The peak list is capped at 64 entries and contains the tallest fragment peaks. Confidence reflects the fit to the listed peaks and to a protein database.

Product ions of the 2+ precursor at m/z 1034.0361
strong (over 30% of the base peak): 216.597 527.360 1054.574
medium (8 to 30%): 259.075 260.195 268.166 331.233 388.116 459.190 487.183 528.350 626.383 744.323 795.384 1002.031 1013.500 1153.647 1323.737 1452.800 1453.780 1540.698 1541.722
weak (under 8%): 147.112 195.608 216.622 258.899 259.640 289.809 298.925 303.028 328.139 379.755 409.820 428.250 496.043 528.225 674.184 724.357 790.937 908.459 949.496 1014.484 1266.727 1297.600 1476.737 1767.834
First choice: [Gln->pyro-Glu]-QM[Oxidation]EVKEGLVPVSEDPVAIK [99%]
Mods: cyclisation to pyroglutamate on the N-terminus and oxidation on M2
Precursor mass error: -1.4 ppm
Explained intensity: 68%
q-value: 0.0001
Taxon: Mus musculus
Observed mass: 2066.058 Da
Residues the ladder does not order: Q1-M2, P10-D14, P15-V16
Identified fragments:
147.112 → y1 +K
260.195 → y2 +I
331.233 → y3 +A
527.360 → y5 +PV
1054.574 → y10
1153.647 → y11 +V
1266.727 → y12 +L
1323.737 → y13 +G
1452.800 → y14 +E
790.937 → y15++ +K
259.075 → b2 +[Gln->pyro-Glu]-QM[Oxidation]
388.116 → b3 +E
487.183 → b4 +V
744.323 → b6 +KE
1013.500 → b9 +GLV
1540.698 → b14
949.496 → b9-CH4SO
459.190 → a4
1002.031 → precursor-CH4SO++
268.166 → internal-PVA
428.250 → internal-KEGL
528.225 → internal-PVSED

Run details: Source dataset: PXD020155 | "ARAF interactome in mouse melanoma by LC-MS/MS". Organism(s): Mus musculus. Protein cleavage by trypsin. Fragmentation was carried out by HCD, with Q Exactive HF-X as the instrument.